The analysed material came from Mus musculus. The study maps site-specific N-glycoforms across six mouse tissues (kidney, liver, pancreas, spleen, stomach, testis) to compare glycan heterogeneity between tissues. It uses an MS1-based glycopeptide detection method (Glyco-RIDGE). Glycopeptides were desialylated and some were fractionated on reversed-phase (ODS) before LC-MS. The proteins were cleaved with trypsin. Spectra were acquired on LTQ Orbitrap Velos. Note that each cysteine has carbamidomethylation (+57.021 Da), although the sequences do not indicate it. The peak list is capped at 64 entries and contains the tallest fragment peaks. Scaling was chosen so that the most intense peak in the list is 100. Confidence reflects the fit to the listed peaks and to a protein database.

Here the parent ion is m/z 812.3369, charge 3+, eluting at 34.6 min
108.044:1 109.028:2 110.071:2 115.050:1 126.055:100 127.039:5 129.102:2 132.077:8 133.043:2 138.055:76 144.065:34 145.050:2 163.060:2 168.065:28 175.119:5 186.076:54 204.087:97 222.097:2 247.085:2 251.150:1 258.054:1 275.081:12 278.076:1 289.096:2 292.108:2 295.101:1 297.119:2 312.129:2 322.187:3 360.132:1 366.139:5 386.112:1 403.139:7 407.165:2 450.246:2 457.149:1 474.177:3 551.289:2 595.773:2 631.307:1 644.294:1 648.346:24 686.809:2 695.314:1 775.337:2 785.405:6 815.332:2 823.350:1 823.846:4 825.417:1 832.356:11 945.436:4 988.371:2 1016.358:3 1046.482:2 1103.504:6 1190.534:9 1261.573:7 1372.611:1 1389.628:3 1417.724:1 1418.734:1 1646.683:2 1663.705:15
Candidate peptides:
* NCQASGTCHPTQFR and O-linked sugar of composition HexNAc3Hex1 (+771.291 Da), position not fixed by the fragments [very likely]
Precursor neutral mass: 2433.989 Da
Marked peaks: 204.087: HexNAc oxonium, 138.055: HexNAc fragment oxonium, 186.076: HexNAc-H2O oxonium, 144.065: HexNAc fragment oxonium, 168.065: HexNAc-2H2O oxonium, 648.346: y5, 1663.705: Y0, 275.081: b2, 832.356: Y0²⁺, 1190.534: y10, 1261.573: y11, 403.139: b3, 785.405: y6, 1103.504: y9, 366.139: HexHexNAc oxonium, 175.119: y1, 945.436: y7, 474.177: b4, 322.187: y2, 1389.628: y12, 1016.358: b9, 686.809: y12-NH3²⁺, 247.085: a2, 450.246: y3, 1046.482: y8, 110.071: immonium H, 988.371: a9, 595.773: y10²⁺, 289.096: int. CQ, 133.043: immonium C(cam), 551.289: y4, 775.337: y13²⁺, 386.112: b3-NH3, 1372.611: y12-NH3, 360.132: int. CQA, 457.149: b4-NH3, 258.054: b2-NH3, 695.314: y12²⁺